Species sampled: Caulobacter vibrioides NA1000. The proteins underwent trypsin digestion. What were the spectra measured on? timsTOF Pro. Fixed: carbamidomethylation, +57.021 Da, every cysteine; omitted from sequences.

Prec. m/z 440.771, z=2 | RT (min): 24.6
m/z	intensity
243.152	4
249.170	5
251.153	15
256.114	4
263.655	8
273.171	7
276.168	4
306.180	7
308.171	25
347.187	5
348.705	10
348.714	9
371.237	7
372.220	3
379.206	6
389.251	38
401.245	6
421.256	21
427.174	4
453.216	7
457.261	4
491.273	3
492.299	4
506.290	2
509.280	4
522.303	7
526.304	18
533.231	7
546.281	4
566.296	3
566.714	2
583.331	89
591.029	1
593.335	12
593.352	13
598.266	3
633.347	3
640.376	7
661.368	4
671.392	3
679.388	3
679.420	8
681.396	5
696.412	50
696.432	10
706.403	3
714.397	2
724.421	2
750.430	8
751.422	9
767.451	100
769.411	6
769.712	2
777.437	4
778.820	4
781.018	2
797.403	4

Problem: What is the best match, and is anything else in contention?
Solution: IALGHLTR
Confidence: near certain, 99%
Lower-ranked matches: none

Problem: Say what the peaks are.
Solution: y2 = 276.17, y3 = 389.25, y4 = 526.30, y4²⁺ = 263.66, y5 = 583.33, y6 = 696.41, y6²⁺ = 348.71, y7 = 767.45, b5 = 492.30, y3-H2O = 371.24, y3-NH3 = 372.22, y4-NH3 = 509.28, y5-NH3 = 566.30, y6-NH3 = 679.39, y7-NH3 = 750.43, internal LGH = 308.17, internal ALGH = 379.21, internal LGHL = 421.26

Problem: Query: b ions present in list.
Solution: b5.

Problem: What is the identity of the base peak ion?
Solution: The peak at m/z 767.451 is y7: the last 7 residues (ALGHLTR), charge 1+.